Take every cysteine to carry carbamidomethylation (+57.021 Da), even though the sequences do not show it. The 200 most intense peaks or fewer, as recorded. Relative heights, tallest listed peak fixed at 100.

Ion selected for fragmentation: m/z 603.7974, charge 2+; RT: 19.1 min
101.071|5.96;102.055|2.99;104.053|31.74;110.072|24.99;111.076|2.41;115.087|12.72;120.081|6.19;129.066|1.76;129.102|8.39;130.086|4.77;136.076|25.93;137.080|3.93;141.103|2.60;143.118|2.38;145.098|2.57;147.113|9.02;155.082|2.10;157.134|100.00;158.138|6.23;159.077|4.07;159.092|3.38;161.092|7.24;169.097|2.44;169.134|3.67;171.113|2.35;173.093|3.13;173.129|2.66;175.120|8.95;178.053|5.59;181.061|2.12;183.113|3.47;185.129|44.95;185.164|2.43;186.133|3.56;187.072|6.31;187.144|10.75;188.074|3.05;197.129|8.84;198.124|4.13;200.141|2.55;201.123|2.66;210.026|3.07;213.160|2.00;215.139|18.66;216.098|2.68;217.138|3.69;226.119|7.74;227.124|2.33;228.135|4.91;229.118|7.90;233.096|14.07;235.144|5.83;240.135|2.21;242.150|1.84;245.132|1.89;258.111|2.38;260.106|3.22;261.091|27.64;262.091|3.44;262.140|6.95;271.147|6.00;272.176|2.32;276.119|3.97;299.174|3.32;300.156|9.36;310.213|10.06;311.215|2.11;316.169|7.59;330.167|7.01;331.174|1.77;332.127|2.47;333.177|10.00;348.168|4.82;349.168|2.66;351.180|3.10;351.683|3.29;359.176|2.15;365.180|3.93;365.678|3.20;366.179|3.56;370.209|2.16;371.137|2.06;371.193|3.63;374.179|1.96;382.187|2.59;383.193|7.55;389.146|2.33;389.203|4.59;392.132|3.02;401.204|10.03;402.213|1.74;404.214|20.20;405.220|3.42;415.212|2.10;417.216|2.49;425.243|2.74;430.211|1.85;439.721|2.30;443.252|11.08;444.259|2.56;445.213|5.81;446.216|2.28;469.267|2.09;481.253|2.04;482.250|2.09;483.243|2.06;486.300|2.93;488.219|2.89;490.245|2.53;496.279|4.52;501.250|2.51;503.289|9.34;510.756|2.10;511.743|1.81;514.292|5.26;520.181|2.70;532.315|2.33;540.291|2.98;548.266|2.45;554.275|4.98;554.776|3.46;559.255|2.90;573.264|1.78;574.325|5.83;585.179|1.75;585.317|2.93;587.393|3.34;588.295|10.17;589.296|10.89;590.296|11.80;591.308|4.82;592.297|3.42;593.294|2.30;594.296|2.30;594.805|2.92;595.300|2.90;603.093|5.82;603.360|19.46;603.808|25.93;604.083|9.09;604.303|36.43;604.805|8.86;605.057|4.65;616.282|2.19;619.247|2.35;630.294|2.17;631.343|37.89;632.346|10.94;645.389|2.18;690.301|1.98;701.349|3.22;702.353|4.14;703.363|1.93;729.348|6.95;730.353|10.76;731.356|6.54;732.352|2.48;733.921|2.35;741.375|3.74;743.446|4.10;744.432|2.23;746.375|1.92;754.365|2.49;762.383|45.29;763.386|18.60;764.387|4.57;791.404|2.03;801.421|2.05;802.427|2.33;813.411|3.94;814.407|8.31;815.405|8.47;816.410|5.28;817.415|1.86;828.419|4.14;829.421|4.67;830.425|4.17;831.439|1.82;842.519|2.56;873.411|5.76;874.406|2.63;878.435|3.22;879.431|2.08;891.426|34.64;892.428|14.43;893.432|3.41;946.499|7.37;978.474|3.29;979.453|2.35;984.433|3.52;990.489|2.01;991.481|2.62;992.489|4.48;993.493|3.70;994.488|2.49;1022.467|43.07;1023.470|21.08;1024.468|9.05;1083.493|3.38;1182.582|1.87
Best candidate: AIMEMGAVAADK
Match probability: 99%
Modifications: none; Molecular formula: C50H87N13O17S2; Precursor mass error: +1.5 ppm; Explained intensity: 46%; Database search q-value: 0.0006; From protein: BAG family molecular chaperone regulator 3 (BAG3, O95817); Neutral mass: 1205.580 Da; Peptide ends: one end was not made by the enzyme
Assignments:
101.071  GA-28 internal
102.055  E immonium
104.053  M immonium
129.066  GA internal
129.102  y1-18
130.086  y1-17
143.118  AV-28 internal
147.113  y1
157.134  a2
158.138  a2 isotope
159.077  AD-28 internal
171.113  AV internal
185.129  b2
186.133  b2 isotope
187.072  AD internal
217.138  IM-28 internal
228.135  GAV internal
233.096  ME-28 internal
242.150  AVA internal
245.132  IM internal
258.111  AAD internal
260.106  MGA internal
261.091  ME internal
262.091  ME internal isotope
262.140  y2
299.174  GAVA internal
316.169  b3
333.177  y3
359.176  MGAV internal
392.132  MEM internal
404.214  y4
405.220  y4 isotope
417.216  a4
445.213  b4
446.216  b4 isotope
503.289  y5
574.325  y6
631.343  y7
632.346  y7 isotope
762.383  y8
763.386  y8 isotope
764.387  y8 2nd isotope
873.411  y9-18
891.426  y9
892.428  y9 isotope
893.432  y9 2nd isotope
1022.467  y10
1023.470  y10 isotope
1024.468  y10 2nd isotope

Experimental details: Taxon: Homo sapiens. Sample details: strain: HEK293; material: cells; genotype: BAG3-FLAG + CaMKIIβ(D-S)-Myc overexpression; extract: anti-FLAG immunoprecipitate, BAG3 gel band, trypsin digest. Proteins were subjected to digestion with trypsin. Instrument: Q Exactive; fragmentation: HCD.